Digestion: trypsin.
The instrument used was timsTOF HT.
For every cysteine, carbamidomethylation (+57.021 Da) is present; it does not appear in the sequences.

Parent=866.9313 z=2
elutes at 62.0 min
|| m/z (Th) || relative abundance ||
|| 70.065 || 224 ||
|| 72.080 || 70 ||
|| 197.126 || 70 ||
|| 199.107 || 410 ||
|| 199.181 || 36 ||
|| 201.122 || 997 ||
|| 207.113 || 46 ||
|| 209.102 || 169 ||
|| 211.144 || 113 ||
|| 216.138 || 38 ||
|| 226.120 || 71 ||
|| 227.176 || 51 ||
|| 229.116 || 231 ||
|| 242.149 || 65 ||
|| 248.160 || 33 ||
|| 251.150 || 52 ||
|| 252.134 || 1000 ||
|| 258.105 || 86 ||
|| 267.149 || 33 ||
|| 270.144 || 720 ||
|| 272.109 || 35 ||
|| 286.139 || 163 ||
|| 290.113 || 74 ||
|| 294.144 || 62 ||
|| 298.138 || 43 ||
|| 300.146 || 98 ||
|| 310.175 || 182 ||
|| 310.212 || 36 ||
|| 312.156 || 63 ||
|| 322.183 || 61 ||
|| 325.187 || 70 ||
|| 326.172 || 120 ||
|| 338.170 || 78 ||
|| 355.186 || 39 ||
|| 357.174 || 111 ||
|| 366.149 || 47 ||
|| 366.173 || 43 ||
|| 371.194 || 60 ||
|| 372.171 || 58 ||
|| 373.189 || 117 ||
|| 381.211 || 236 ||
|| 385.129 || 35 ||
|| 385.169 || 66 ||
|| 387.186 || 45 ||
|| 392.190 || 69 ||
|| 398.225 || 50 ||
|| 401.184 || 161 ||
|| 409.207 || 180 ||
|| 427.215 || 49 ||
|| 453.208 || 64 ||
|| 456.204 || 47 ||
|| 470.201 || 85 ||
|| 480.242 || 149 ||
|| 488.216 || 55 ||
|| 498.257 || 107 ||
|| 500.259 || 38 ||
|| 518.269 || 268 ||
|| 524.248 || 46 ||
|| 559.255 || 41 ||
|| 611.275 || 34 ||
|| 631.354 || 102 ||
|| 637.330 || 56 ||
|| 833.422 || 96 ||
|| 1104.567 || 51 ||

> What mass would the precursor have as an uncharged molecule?
It comes to 1731.848 Da, via (m/z − 1.00728) × 2.

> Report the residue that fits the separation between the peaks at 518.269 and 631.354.
The two peaks differ by 113.085; this matches leucine or isoleucine (L/I), residue mass 113.084.

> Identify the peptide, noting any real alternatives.
DLPTAMSALSDLHAYK, firm

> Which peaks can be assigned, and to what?
immonium P 70.065, a2 201.122, b2 229.116, int. PTA-H2O 252.134, int. PTA 270.144, y2 310.175, int. LHA 322.183, b3 326.172, int. DLH 366.173, y3 381.211, int. ALSD 387.186, int. PTAM 401.184, b4-H2O 409.207, b4 427.215, int. SDLH 453.208, b5-H2O 480.242, int. PTAMS 488.216, b5 498.257, y9-H2O++ 500.259, y4 518.269, int. PTAMSA 559.255, b6-H2O 611.275, y5 631.354, y7 833.422, y10 1104.567

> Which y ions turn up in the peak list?
y2, y3, y4, y5, y7 and y10.